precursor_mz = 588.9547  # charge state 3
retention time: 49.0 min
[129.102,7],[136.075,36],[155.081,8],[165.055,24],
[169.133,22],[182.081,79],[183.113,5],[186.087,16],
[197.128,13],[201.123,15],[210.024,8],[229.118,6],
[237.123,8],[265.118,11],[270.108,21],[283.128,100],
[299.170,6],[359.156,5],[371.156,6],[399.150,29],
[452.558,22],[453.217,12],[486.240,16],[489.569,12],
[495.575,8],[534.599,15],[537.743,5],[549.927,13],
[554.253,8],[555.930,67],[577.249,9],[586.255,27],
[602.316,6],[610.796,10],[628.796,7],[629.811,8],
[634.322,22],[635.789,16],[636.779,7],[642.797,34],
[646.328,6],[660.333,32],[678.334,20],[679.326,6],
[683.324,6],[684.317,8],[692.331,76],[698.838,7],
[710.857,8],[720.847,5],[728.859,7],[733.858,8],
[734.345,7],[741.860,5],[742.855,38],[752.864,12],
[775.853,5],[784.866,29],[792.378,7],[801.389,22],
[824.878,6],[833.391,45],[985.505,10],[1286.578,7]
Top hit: VPGDEPREKM(ox)DLVTY
Est. probability: 99%
Could also be: nothing close
Chemical formula: C76H121N19O27S; Theoretical neutral mass: 1763.8400 Da; Cleavages seen: 8 of 14; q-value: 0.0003; From protein: 2',3'-cyclic-nucleotide 3'-phosphodiesterase (CNP, P09543); Protein's organism: Homo sapiens; Neutral mass: 1763.842 Da; Stretches of unproven order: G3-D4, P6-D11
Peak identities: [(136.075, "imm Y"), (155.081, "internal PG"), (169.133, "a2"), (182.081, "y1"), (183.113, "internal VT-H2O"), (197.128, "b2"), (201.123, "internal VT"), (229.118, "internal DL"), (265.118, "y2-H2O"), (270.108, "internal PGD"), (283.128, "y2"), (399.150, "internal PGDE"), (555.930, "y14(3+)"), (602.316, "y10-CH4SO(2+)"), (634.322, "y10(2+)"), (635.789, "b11(2+)"), (683.324, "b12-H2O(2+)"), (692.331, "b12(2+)"), (698.838, "y11(2+)"), (734.345, "b7-NH3"), (741.860, "b13(2+)"), (752.864, "y13-CH4SO(2+)"), (775.853, "y13-H2O(2+)"), (784.866, "y13(2+)"), (801.389, "y14-CH4SO(2+)"), (824.878, "y14-NH3(2+)"), (833.391, "y14(2+)")]

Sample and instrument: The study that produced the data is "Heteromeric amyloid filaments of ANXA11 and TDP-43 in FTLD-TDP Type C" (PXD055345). Species sampled: Homo sapiens. Experimental condition: material: prefrontal cortex, sarkosyl-insoluble filament extract; clinical group: FTLD-TDP type C; extract: sarkosyl-insoluble, chymotrypsin digest; fraction: 1. The proteins had been digested by chymotrypsin. The fragmentation method was HCD, and the measurements were made on Q Exactive Plus.